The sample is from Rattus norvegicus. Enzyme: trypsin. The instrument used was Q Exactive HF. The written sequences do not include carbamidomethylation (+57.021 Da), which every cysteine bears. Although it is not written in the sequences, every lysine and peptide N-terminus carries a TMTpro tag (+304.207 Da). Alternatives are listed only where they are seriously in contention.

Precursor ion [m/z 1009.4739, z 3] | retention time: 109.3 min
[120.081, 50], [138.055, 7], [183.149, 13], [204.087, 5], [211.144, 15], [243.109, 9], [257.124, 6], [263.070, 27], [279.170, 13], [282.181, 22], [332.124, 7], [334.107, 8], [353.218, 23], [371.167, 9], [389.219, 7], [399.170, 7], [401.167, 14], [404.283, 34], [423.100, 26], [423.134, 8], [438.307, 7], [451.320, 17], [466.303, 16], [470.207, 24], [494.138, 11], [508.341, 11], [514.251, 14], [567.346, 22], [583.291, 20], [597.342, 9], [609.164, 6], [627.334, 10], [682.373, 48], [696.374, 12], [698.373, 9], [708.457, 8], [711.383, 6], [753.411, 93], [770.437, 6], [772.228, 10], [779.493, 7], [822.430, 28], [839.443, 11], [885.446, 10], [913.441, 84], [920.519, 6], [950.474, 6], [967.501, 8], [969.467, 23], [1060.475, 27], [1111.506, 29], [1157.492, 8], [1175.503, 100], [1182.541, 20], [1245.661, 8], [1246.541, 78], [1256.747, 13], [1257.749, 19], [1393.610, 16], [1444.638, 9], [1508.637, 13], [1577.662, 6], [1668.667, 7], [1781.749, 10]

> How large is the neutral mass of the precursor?
Neutral mass: 3025.400 Da; formula: (m/z − 1.00728) × 3.

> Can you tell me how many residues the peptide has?
It contains 23 residues.

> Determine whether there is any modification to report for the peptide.
Yes. Modification list: oxidation on M6.

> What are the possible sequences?
1. VYDACM[Oxidation]DAFDCLPLAALMNQQFL, very strong, 99%

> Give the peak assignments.
279.170 = y2+ | 1245.661 = y11+ | 404.283 = b1+ | 567.346 = b2+ | 682.373 = b3+ | 753.411 = b4+ | 913.441 = b5+ | 1060.475 = b6+ | 1175.503 = b7+ | 1246.541 = b8+ | 1393.610 = b9+ | 1508.637 = b10+ | 1668.667 = b11+ | 1781.749 = b12+ | 389.219 = y3-H2O+ | 1111.506 = b7-CH4SO+ | 1157.492 = b7-H2O+ | 1182.541 = b8-CH4SO+ | 1444.638 = b10-CH4SO+ | 885.446 = a5+ | 183.149 = internal LP-CO | 211.144 = internal LP | 243.109 = internal NQ | 257.124 = internal QQ | 263.070 = internal M[Oxidation]D | 282.181 = internal PLA | 334.107 = internal M[Oxidation]DA | 353.218 = internal PLAA | 371.167 = internal NQQ | 423.100 = internal CM[Oxidation]D | 423.134 = internal FDC | 466.303 = internal PLAAL | 494.138 = internal DACM[Oxidation] | 597.342 = internal PLAALM | 120.081 = immonium F

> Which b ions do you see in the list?
b1, b2, b3, b4, b5, b6, b7, b8, b9, b10, b11 and b12.